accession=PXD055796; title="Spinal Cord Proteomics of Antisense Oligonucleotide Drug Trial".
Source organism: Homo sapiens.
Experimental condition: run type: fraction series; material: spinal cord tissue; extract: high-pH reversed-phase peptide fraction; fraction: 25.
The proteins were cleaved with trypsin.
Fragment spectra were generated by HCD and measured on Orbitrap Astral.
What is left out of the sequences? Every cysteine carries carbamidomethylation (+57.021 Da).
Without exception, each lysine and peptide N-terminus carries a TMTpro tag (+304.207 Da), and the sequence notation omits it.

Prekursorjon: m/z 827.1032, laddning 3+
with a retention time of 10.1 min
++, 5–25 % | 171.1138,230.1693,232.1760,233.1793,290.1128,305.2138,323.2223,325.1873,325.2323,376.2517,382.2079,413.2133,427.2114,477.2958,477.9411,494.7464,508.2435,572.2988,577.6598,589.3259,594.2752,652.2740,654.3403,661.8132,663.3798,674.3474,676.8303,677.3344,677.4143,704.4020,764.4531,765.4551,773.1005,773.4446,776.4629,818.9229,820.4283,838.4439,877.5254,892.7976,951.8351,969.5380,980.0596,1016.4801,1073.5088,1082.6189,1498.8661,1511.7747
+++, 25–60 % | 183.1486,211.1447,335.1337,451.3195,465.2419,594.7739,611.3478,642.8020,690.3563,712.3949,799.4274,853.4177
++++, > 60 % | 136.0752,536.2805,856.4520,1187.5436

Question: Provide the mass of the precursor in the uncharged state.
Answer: The value is 2478.288 Da, the product of (m/z − 1.00728) and 3.

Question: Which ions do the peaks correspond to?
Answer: 136.0752 imm(Y), 171.1138 IG internal, 183.1486 PL-CO internal, 211.1447 PL internal, 305.2138 whole tag, 325.1873 NPL internal, 335.1337 YGN internal, 382.2079 GNPL internal, 451.3195 y1, 465.2419 b1, 536.2805 b2, 611.3478 y2, 652.2740 PGYYGN internal, 690.3563 b4, 712.3949 y3, 799.4274 y4, 838.4439 y5-H2O, 853.4177 b5, 856.4520 y5, 969.5380 y6, 1016.4801 b6, 1073.5088 b7, 1082.6189 y7, 1187.5436 b8

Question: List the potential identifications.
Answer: CAPGYYGNPLLIGSTCK
Estimated confidence: 0.99
Next best: none

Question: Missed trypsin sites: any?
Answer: Missed cleavages: none.

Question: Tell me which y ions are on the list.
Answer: y1, y2, y3, y4, y5, y6 and y7.

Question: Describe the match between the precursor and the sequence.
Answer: The deviation from the calculated m/z of 827.1038 is -0.8 ppm.